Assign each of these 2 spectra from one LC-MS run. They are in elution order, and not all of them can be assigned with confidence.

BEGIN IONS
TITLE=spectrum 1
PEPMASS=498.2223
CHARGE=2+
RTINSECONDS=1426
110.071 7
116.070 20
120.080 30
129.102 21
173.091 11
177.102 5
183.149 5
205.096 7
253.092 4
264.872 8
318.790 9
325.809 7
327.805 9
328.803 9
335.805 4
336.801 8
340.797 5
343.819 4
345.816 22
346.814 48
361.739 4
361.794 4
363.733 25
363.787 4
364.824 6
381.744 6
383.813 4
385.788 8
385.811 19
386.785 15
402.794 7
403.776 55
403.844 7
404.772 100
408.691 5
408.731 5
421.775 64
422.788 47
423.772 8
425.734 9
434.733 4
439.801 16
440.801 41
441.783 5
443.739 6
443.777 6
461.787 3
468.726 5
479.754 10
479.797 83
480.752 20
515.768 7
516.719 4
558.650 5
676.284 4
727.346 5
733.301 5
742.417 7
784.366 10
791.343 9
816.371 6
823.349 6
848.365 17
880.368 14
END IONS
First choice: FGGSRNM[Oxidation]GGP 0.65
Identified fragments: y1 116.070; immonium F 120.080; y2 173.091; a2 177.102; b2 205.096; y8-CH4SO 727.346; y9-CH4SO 784.366; y8 791.343; b9-CH4SO 816.371; b8 823.349; y9 848.365; b9 880.368

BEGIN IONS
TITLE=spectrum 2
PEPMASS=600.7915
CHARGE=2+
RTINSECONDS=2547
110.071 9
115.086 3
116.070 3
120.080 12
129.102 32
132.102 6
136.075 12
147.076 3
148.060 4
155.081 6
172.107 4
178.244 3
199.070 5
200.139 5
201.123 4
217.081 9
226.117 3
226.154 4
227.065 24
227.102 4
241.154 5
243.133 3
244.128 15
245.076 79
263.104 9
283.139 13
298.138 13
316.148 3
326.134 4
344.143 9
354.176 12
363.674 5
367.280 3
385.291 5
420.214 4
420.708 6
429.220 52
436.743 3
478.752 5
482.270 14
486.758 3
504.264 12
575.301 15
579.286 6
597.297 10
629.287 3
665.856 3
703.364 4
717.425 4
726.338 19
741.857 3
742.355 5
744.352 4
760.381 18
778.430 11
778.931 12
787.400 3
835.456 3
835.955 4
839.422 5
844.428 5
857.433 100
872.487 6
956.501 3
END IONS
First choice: EDVPGQAKDEL 0.99
Monoisotopic mass: 1199.5670 Da
Bonds covered: 7 of 10
Protein: Calreticulin (CALR, P27797)
Residues: 407-417
Protein's organism: Homo sapiens
Identified fragments: y1 132.102; internal-PG 155.081; internal-AK 200.139; a2 217.081; b2-H2O 227.065; y2-H2O 243.133; internal-KD 244.128; b2 245.076; internal-PGQ 283.139; a3 316.148; b3-H2O 326.134; b3 344.143; internal-PGQA 354.176; y8-H2O 2+ 420.214; y8-NH3 2+ 420.708; y8 2+ 429.220; y9 2+ 478.752; internal-PGQAK 482.270; y4 504.264; y5 575.301; internal-PGQAKD 597.297; y6 703.364; y7 760.381; y8-H2O 839.422; y8 857.433; y9 956.501

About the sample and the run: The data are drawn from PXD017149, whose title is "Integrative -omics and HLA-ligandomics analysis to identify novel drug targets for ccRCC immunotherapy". The sample was prepared from Homo sapiens. Experimental condition: material: tumor tissue; clinical group: clear cell renal cell carcinoma; extract: HLA class II peptides (Tü39 and L243 immunoprecipitation). The peptides under study were measured in the absence of a protease digestion step. Instrument used: LTQ Orbitrap. Fragmentation used: HCD.